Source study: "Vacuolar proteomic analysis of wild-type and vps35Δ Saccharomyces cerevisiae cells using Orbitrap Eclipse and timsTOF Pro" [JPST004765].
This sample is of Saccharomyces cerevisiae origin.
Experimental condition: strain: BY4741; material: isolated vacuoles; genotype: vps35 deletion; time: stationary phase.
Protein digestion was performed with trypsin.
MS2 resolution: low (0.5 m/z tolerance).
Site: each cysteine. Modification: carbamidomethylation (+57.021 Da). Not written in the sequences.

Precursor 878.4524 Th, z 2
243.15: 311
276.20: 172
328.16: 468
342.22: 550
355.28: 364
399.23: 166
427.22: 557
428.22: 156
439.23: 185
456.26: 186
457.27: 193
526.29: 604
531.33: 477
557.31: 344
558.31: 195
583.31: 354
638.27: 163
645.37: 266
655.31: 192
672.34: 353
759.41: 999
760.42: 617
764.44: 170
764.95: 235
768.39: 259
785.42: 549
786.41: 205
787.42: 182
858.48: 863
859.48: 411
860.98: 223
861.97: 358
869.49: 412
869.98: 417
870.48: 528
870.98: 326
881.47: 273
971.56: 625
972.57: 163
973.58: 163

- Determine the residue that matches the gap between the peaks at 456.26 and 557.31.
  gap=101.05; residue=threonine (T); residue mass=101.05

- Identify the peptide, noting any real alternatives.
  NQVNTDILVNNLNER
Reliability: 0.99

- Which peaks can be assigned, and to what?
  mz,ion
759.41,y6
858.48,y7
971.56,y8
760.42,y6 13C
342.22,b3
785.42,b7
531.33,y4
869.49,precursor-H2O²⁺
859.48,y7 13C
672.34,b6
557.31,b5
243.15,b2
881.47,b8-NH3
645.37,y5
768.39,b7-NH3
786.41,b7 13C
655.31,b6-NH3
456.26,b4
439.23,b4-NH3
972.57,y8 13C

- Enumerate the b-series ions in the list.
  b2, b3, b4, b5, b6 and b7.